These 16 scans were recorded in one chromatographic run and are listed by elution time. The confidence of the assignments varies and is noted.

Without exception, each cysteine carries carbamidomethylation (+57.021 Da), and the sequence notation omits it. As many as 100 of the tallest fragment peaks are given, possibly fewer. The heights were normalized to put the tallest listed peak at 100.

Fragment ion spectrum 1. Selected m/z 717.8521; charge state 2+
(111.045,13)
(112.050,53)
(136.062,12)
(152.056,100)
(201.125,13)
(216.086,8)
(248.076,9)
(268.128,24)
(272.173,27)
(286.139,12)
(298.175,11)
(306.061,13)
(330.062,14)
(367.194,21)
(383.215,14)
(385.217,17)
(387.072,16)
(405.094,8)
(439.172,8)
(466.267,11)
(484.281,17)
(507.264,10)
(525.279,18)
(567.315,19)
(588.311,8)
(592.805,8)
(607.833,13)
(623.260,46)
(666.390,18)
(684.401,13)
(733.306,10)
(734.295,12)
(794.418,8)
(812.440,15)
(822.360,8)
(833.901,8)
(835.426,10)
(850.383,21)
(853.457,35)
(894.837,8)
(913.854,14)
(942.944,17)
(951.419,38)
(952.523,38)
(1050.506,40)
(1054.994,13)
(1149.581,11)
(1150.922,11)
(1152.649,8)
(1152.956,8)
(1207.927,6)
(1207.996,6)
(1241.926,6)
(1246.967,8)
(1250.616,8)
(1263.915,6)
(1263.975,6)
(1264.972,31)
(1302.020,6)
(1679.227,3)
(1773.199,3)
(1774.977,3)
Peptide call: SPTVVTVQPSS[Phospho]PR, confident
Mass error: -1.3 ppm
Peaks accounted for:
201.125	internal TV
268.128	b3-H2O
272.173	y2
286.139	b3
298.175	internal PTV
367.194	b4-H2O
385.217	b4
439.172	y3
466.267	b5-H2O
484.281	b5
525.279	y5-H3PO4
567.315	b6-H2O
623.260	y5
666.390	b7-H2O
684.401	b7
733.306	y6-H2O
734.295	y6-NH3
812.440	b8
850.383	y7
853.457	y8-H3PO4
951.419	y8
952.523	y9-H3PO4
1050.506	y9
1149.581	y10
1152.649	y11-H3PO4
1250.616	y11

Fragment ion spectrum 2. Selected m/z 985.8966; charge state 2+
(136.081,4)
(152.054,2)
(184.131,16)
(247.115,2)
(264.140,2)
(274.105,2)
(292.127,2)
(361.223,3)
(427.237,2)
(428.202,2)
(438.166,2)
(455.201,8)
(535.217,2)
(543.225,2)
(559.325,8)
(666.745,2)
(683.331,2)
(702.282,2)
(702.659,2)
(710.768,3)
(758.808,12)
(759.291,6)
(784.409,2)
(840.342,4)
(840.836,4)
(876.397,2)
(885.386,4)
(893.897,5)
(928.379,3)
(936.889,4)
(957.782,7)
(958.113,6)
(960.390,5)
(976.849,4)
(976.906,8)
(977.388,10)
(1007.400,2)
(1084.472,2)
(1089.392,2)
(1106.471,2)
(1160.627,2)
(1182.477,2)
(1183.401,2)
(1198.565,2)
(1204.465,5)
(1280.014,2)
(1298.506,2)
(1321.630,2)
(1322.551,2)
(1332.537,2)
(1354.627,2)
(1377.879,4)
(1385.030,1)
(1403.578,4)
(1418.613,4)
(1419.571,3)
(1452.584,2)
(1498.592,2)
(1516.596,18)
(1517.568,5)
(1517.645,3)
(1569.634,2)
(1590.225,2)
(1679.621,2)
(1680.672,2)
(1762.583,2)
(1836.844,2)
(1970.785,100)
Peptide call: QYYPSQDESM[Oxidation]S[Phospho]PTSVR, leaning; or QYYPSQDES[Phospho]M[Oxidation]SPTSVR, doubtful
Peaks accounted for (first sequence):
264.140	a2
292.127	b2
361.223	y3
438.166	b3-NH3
455.201	b3
535.217	b4-NH3
559.325	y5
758.808	y13²⁺
840.342	y14²⁺
960.390	y8
976.906	precursor-H2O²⁺
977.388	precursor-NH3²⁺
1106.471	y10-H3PO4
1204.465	y10
1332.537	y11
1418.613	y13-H3PO4
1419.571	y12
1498.592	y13-H2O
1516.596	y13
1679.621	b14-H2O

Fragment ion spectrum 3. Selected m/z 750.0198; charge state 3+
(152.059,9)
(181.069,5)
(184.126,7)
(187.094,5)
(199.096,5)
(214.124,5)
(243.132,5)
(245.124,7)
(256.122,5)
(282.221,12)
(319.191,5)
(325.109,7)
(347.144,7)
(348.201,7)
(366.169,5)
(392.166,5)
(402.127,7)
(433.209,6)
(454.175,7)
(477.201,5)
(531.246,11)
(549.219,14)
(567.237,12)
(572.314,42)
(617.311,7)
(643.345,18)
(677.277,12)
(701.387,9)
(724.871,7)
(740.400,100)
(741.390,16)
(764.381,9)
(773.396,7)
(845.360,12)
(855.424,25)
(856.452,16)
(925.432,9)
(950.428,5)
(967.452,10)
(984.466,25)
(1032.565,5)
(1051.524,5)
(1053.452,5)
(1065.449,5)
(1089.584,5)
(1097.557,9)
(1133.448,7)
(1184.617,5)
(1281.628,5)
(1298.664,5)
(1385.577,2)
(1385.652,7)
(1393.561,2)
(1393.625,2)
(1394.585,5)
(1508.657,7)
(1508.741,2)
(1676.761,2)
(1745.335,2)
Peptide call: GRS[Phospho]PAQSVSGGSLEDPAPVNSR, fairly confident
Mass error: +4.2 ppm
Peaks accounted for:
243.132	internal LE
245.124	y2-NH3
549.219	b5
567.237	b12-H2O²⁺
572.314	y5
643.345	y6
677.277	b6
740.400	y7
845.360	b8-H2O
855.424	y8
967.452	y9-NH3
984.466	y9
1097.557	y10
1281.628	y13-NH3
1385.652	y14
1393.625	b14
1508.657	b15
1676.761	b17

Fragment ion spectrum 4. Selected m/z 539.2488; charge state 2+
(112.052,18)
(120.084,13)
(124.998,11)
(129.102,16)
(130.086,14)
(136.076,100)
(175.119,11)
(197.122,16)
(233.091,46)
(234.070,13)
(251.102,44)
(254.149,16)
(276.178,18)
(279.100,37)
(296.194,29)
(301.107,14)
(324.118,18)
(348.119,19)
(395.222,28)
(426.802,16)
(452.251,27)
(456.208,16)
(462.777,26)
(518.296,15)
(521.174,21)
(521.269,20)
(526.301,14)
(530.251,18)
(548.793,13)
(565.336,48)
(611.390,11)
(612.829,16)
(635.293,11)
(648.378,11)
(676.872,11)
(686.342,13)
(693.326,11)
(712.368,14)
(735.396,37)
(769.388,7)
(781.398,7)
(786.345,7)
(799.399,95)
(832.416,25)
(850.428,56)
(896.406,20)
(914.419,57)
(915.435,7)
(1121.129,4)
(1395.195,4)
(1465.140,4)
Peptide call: YDSM[Oxidation]LGTFK, confident
Mass error: -1.7 ppm
Peaks accounted for:
129.102	y1-H2O
130.086	y1-NH3
136.076	Y immonium
251.102	a2
279.100	b2
348.119	b3-H2O
395.222	y3
452.251	y4
530.251	precursor-H2O²⁺
565.336	y5
712.368	y6
781.398	y7-H2O
799.399	y7
850.428	y8-CH4SO
896.406	y8-H2O
914.419	y8

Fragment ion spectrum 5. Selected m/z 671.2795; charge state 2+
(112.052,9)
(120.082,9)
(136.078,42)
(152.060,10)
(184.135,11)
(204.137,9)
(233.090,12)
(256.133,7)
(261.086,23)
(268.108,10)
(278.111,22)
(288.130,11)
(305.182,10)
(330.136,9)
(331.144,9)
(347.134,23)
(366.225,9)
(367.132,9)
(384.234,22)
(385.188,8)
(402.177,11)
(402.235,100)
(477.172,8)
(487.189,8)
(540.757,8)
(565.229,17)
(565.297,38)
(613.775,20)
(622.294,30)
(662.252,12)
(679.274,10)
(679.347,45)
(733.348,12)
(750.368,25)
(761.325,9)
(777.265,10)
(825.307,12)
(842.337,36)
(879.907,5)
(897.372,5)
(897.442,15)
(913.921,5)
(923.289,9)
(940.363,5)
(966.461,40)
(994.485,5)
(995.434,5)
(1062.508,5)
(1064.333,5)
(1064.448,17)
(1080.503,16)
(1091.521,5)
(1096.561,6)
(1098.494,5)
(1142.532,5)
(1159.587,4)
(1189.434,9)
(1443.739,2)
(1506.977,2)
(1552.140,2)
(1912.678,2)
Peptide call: YNS[Phospho]FANYPTGK, confident
Mass error: +0.5 ppm
Peaks accounted for:
120.082	F immonium
136.078	Y immonium
204.137	y2
261.086	b2-NH3
278.111	b2
305.182	y3
347.134	b3-H3PO4
402.235	y4
540.757	y10-H3PO4²⁺
565.297	y5
622.294	precursor-H3PO4²⁺
679.274	b6-H3PO4
679.347	y6
733.348	y7-NH3
750.368	y7
777.265	b6
842.337	b7-H3PO4
897.442	y8
923.289	b7-NH3
966.461	y9-H3PO4
1064.448	y9
1080.503	y10-H3PO4

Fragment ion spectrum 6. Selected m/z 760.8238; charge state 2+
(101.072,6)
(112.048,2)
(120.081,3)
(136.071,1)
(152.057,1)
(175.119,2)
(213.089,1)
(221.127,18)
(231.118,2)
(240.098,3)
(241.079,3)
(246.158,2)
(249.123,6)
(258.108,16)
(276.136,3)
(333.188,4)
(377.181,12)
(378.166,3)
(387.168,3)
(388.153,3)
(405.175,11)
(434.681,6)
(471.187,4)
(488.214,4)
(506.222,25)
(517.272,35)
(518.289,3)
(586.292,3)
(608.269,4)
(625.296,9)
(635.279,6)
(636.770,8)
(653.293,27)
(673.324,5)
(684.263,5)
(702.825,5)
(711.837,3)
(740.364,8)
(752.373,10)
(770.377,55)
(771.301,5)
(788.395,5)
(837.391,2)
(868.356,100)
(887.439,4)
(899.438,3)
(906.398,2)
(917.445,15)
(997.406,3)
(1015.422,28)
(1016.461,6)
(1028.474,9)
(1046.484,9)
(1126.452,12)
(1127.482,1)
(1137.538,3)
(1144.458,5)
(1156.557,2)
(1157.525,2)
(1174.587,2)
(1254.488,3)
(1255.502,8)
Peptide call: TFQEFPSS[Phospho]PSSAR, confident
Mass error: -0.9 ppm
Peaks accounted for:
101.072	Q immonium
120.081	F immonium
175.119	y1
221.127	a2
240.098	internal QE-H2O
246.158	y2
249.123	b2
258.108	internal QE
276.136	internal FQ
333.188	y3
377.181	b3
387.168	internal FQE-H2O
405.175	internal FQE
434.681	y8²⁺
488.214	b4-H2O
506.222	b4
517.272	y5
586.292	y6-H3PO4
625.296	a5
635.279	b5-H2O
636.770	y11²⁺
653.293	b5
673.324	y7-H3PO4
684.263	y6
711.837	precursor-H3PO4²⁺
770.377	y8-H3PO4
771.301	y7
868.356	y8
906.398	b8-H3PO4
917.445	y9-H3PO4
997.406	y9-H2O
1015.422	y9
1046.484	y10-H3PO4
1126.452	y10-H2O
1144.458	y10
1255.502	y11-NH3

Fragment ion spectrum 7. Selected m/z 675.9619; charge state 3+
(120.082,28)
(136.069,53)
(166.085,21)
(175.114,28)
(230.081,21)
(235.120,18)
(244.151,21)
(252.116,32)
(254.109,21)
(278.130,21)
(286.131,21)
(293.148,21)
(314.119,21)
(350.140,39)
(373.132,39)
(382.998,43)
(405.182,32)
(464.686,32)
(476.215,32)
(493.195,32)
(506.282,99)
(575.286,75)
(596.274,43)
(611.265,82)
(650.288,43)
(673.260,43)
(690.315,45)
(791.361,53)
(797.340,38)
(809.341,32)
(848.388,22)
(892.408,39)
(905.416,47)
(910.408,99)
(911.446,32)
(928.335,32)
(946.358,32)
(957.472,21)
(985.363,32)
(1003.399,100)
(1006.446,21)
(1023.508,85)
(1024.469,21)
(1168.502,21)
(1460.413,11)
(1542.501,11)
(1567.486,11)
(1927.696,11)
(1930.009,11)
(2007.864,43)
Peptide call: FNHPDPTTIGGTDS[Phospho]PSFR, confident
Mass error: +0.5 ppm
Peaks accounted for:
120.082	F immonium
235.120	internal HP
405.182	b7²⁺
464.686	y8-H2O²⁺
493.195	y9-H2O²⁺
506.282	y4
575.286	y5-H3PO4
611.265	b5
673.260	y5
690.315	y6-H3PO4
791.361	b7-H2O
809.341	b15²⁺
848.388	y8-H3PO4
892.408	b8-H2O
905.416	y9-H3PO4
910.408	b8
946.358	y8
985.363	y9-H2O
1003.399	y9
1006.446	b9-NH3
1023.508	b9

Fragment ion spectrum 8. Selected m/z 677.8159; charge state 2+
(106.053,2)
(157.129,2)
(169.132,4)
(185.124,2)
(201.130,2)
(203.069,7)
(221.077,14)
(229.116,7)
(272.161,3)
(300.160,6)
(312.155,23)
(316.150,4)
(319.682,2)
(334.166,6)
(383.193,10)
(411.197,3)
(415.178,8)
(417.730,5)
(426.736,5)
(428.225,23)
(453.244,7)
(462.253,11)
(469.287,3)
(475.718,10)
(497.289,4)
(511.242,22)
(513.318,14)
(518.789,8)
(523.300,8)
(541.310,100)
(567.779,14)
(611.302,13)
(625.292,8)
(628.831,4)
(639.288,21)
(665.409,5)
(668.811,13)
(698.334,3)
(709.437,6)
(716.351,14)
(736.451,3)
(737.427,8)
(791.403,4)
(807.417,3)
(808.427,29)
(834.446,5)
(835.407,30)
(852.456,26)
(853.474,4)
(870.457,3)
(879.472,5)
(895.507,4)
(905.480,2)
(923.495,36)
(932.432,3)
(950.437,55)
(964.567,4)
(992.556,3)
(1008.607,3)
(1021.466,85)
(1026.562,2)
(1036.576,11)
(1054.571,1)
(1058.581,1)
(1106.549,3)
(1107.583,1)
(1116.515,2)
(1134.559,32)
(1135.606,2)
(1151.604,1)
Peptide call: RTTS[Phospho]LPVDAIDS, tentative; or RTT[Phospho]SLPVDAIDS, doubtful; or RT[Phospho]TSLPVDAIDS, doubtful
Peaks accounted for (first sequence):
203.069	y2-H2O
221.077	y2
312.155	internal PVD
316.150	y3-H2O
319.682	b6-H3PO4²⁺
334.166	y3
383.193	internal PVDA
426.736	b8-H3PO4²⁺
428.225	b4-H3PO4
462.253	b9-H3PO4²⁺
475.718	b8²⁺
511.242	b9²⁺
518.789	b10-H3PO4²⁺
541.310	b5-H3PO4
567.779	b10²⁺
611.302	internal PVDAID
625.292	b11²⁺
628.831	precursor-H3PO4²⁺
639.288	b5
668.811	precursor-H2O²⁺
698.334	y7-H2O
716.351	y7
737.427	b7-H3PO4
807.417	a7
835.407	b7
852.456	b8-H3PO4
923.495	b9-H3PO4
932.432	b8-H2O
950.437	b8
1021.466	b9
1036.576	b10-H3PO4
1134.559	b10
1151.604	b11-H3PO4

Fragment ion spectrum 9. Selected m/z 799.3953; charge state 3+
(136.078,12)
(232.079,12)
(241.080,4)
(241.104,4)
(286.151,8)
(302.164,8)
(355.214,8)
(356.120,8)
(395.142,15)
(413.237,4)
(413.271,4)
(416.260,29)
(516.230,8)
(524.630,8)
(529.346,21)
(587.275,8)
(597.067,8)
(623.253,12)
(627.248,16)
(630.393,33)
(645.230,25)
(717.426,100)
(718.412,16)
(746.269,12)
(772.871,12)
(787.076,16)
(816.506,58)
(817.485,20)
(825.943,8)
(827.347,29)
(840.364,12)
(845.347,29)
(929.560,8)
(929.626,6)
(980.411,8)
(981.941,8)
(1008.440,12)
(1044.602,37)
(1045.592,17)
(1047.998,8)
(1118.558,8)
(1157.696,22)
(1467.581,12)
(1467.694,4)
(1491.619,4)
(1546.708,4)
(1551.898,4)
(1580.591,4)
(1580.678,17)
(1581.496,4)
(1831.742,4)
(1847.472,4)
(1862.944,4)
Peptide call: AEEDAETVYACIDLVSTIIQR, confident
Mass error: +2.7 ppm
Peaks accounted for:
136.078	Y immonium
286.151	y2-NH3
416.260	y3
529.346	y4
630.393	y5
645.230	b6
717.426	y6
746.269	b7
816.506	y7
825.943	y14²⁺
827.347	b8-H2O
845.347	b8
929.560	y8
1044.602	y9
1157.696	y10
1467.581	b13
1580.678	b14
1862.944	y16-H2O

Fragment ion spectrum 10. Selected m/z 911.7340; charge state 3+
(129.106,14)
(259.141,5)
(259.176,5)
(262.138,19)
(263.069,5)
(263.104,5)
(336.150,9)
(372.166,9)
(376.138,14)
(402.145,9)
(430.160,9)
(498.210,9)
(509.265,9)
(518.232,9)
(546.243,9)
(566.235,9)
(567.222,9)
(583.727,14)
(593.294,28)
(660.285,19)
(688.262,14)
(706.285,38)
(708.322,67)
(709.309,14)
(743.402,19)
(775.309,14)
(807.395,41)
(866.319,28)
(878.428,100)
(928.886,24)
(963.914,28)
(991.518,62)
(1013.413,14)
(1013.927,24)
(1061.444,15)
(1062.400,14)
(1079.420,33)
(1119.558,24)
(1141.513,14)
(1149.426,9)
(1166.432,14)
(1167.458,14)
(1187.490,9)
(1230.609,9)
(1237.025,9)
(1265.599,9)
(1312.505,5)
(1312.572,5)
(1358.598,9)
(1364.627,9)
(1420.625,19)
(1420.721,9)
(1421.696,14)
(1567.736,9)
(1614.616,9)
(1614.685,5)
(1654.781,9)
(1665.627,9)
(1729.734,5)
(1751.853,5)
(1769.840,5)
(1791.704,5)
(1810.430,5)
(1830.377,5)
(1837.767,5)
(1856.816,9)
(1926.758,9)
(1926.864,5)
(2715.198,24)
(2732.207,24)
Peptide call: TASCGGTACVNSFGDEQLAVDM[Oxidation]LADK, fairly confident
Mass error: +2.7 ppm
Peaks accounted for:
262.138	y2
263.069	internal DM[Oxidation]
402.145	b4-H2O
593.294	y5
688.262	b8-H2O
706.285	b8
708.322	y6
807.395	y7
866.319	b9
878.428	y8
991.518	y9
1062.400	b11-NH3
1079.420	b11
1119.558	y10
1149.426	b12-NH3
1230.609	y11-H2O
1567.736	y14
1614.616	b16
1654.781	y15
1837.767	b18-H2O
1926.758	b19

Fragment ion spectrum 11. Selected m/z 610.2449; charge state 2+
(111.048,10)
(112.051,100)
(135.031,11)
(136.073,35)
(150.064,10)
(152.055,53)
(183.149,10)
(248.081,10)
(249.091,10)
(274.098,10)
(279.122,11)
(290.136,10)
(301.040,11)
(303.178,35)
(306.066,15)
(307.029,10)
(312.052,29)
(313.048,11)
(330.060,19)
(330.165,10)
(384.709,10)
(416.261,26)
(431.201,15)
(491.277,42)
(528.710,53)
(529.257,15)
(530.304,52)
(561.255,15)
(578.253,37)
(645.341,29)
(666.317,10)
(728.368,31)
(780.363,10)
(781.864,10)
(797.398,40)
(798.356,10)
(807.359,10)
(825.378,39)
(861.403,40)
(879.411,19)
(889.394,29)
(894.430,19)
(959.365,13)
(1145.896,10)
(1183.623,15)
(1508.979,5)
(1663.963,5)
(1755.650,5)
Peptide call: YPS[Phospho]M[Oxidation]DNIQR, confident
Mass error: +1.0 ppm
Peaks accounted for:
136.073	Y immonium
303.178	y2
416.261	y3
431.201	y7-H3PO4²⁺
528.710	y8²⁺
530.304	y4
561.255	precursor-H3PO4²⁺
728.368	y6-CH4SO
959.365	y7

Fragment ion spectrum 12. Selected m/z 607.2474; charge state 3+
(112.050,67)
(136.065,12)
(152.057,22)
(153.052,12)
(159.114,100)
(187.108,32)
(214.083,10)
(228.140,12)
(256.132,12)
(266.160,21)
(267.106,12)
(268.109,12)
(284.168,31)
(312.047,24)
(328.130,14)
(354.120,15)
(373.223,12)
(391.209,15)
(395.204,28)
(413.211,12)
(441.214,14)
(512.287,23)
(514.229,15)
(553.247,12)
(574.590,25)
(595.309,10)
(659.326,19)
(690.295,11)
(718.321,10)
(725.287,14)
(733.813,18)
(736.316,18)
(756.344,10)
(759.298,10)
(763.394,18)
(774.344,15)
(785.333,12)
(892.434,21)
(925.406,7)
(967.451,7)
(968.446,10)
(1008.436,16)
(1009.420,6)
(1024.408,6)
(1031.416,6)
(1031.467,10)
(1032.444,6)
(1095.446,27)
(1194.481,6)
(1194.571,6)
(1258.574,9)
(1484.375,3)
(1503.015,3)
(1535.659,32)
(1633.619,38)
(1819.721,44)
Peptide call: SVS[Phospho]SGNLSSM[Oxidation]DM[Oxidation]VEHK, leaning; or S[Phospho]VSSGNLSSM[Oxidation]DM[Oxidation]VEHK, doubtful
Peaks accounted for (first sequence):
159.114	a2
187.108	b2
256.132	b3-H3PO4
266.160	y2-H2O
267.106	internal EH
284.168	y2
395.204	y3-H2O
413.211	y3
512.287	y4
514.229	b6-H3PO4
574.590	precursor-H3PO4³⁺
659.326	y5
690.295	y12²⁺
725.287	b7
733.813	y13²⁺
756.344	y6-H2O
774.344	y6
1095.446	y9
1258.574	y11-CH4SO
1535.659	y14-H3PO4
1633.619	y14
1819.721	precursor

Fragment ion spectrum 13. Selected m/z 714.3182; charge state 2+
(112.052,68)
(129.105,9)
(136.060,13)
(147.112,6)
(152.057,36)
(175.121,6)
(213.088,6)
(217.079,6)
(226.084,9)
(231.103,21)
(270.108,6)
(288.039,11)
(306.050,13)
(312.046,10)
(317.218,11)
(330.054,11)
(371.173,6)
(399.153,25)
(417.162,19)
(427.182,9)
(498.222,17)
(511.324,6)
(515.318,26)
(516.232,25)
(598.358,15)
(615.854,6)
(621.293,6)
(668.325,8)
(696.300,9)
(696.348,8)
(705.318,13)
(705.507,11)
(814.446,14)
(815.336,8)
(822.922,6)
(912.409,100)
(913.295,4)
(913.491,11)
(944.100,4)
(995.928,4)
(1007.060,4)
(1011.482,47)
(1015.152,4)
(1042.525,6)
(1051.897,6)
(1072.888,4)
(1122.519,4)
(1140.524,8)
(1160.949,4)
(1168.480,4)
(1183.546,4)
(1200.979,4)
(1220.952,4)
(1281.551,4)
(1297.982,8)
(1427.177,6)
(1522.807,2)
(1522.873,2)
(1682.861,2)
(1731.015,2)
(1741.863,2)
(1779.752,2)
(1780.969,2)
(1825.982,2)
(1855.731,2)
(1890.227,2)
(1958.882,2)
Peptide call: ADTEVSET[Phospho]PTAVK, confident
Mass error: -0.7 ppm
Peaks accounted for:
147.112	y1
270.108	b3-H2O
317.218	y3
399.153	b4-H2O
417.162	b4
498.222	b5-H2O
515.318	y5
516.232	b5
598.358	y6-H3PO4
621.293	y11²⁺
705.318	precursor-H2O²⁺
814.446	y8-H3PO4
815.336	b8-H3PO4
912.409	y8
913.491	y9-H3PO4
1011.482	y9
1042.525	y10-H3PO4
1122.519	y10-H2O
1140.524	y10
1183.546	b12-H3PO4

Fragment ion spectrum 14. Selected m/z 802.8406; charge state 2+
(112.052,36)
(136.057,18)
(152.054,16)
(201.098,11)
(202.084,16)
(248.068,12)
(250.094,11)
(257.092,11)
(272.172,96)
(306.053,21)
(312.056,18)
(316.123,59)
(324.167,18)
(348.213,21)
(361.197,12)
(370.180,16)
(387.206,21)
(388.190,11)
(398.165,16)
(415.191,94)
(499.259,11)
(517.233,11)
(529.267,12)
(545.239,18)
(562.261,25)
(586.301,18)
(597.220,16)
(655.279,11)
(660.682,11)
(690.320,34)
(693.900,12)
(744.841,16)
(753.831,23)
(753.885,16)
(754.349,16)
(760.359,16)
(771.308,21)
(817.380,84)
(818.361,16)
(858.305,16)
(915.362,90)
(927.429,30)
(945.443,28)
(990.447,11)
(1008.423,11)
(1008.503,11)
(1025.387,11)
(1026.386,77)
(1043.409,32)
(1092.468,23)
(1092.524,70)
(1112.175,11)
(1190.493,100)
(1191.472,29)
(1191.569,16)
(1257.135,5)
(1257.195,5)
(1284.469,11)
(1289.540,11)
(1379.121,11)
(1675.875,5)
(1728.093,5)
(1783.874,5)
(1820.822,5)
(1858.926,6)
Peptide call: SNNVFQGSSSSAS[Phospho]PR, fairly confident; or SNNVFQGSSSS[Phospho]ASPR, doubtful
Mass error: +2.4 ppm
Peaks accounted for (first sequence):
202.084	b2
272.172	y2
316.123	b3
398.165	b4-NH3
415.191	b4
499.259	y5-H3PO4
545.239	b5-NH3
562.261	b5
586.301	y6-H3PO4
690.320	b6
760.359	y8-H3PO4
771.308	y7
817.380	y9-H3PO4
915.362	y9
945.443	y10-H3PO4
990.447	b10-H2O
1008.423	b10
1025.387	y10-H2O
1026.386	y10-NH3
1043.409	y10
1092.524	y11-H3PO4
1190.493	y11
1191.569	y12-H3PO4
1289.540	y12

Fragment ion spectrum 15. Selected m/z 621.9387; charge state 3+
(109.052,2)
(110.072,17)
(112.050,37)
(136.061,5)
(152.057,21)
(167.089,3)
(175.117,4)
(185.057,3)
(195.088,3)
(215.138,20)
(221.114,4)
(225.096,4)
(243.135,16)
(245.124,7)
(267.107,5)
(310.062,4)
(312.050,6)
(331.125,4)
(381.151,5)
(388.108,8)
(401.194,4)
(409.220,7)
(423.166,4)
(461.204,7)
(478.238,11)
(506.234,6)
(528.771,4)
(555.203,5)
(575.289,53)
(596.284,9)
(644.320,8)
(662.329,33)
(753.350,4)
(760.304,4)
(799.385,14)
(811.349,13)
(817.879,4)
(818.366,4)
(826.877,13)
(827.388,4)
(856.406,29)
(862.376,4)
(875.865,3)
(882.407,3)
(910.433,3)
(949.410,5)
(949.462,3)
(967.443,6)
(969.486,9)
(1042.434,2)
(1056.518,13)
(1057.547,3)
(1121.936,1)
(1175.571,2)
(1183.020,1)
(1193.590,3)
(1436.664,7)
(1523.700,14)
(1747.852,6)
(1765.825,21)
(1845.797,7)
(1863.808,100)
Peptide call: LESNEHSLGHSPS[Phospho]FSR, fairly confident
Mass error: -0.3 ppm
Peaks accounted for:
110.072	H immonium
175.117	y1
195.088	internal GH
215.138	a2
243.135	b2
245.124	y2-NH3
267.107	internal EH
331.125	internal ESN
381.151	internal NEH
409.220	y3
478.238	y4-H3PO4
528.771	y10-H3PO4²⁺
575.289	y5-H3PO4
596.284	b11²⁺
662.329	y6-H3PO4
760.304	y6
799.385	y7-H3PO4
811.349	y14²⁺
826.877	y15-H3PO4²⁺
856.406	y8-H3PO4
875.865	y15²⁺
910.433	b8
967.443	b9
969.486	y9-H3PO4
1056.518	y10-H3PO4
1193.590	y11-H3PO4
1436.664	y13-H3PO4
1523.700	y14-H3PO4
1863.808	precursor

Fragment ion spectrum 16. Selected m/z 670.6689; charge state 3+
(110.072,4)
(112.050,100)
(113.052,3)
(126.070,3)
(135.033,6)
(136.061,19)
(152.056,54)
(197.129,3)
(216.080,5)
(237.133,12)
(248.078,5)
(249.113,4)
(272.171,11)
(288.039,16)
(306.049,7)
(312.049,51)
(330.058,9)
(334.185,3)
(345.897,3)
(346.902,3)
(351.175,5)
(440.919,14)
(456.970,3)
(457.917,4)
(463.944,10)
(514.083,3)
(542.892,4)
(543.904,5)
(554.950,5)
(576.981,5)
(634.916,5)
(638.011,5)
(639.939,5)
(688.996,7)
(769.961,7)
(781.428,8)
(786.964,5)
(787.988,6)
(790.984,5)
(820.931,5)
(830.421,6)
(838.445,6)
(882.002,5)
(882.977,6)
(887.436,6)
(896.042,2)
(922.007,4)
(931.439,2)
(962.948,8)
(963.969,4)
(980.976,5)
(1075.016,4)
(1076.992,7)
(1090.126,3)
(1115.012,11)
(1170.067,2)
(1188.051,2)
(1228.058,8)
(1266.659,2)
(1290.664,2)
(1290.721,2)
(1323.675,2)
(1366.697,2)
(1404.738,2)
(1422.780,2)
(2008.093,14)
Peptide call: VHNPVVESSIQPQRS[Phospho]PR, fairly confident
Mass error: +0.2 ppm
Peaks accounted for:
110.072	H immonium
237.133	b2
272.171	y2
351.175	b3
638.011	precursor-H3PO4³⁺
781.428	y14-H3PO4²⁺
820.931	b15-H3PO4²⁺
830.421	y14²⁺
838.445	y15-H3PO4²⁺
887.436	y15²⁺
1266.659	y11-H3PO4

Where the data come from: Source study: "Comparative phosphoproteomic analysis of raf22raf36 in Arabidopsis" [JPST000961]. Sample from Arabidopsis thaliana. The study examines how the Raf-like kinases Raf36 and Raf22, which act downstream of SnRK2 kinases, shape abscisic acid (ABA) signalling in Arabidopsis. Phosphoproteomes of wild-type and raf22raf36-1 double mutant plants were compared to find proteins phosphorylated downstream of these kinases. Phosphopeptide-enriched protein digests from Arabidopsis plants analysed by LC-MS/MS on a TripleTOF 5600. The peptides come from proteins digested with trypsin. Recorded on TripleTOF 5600.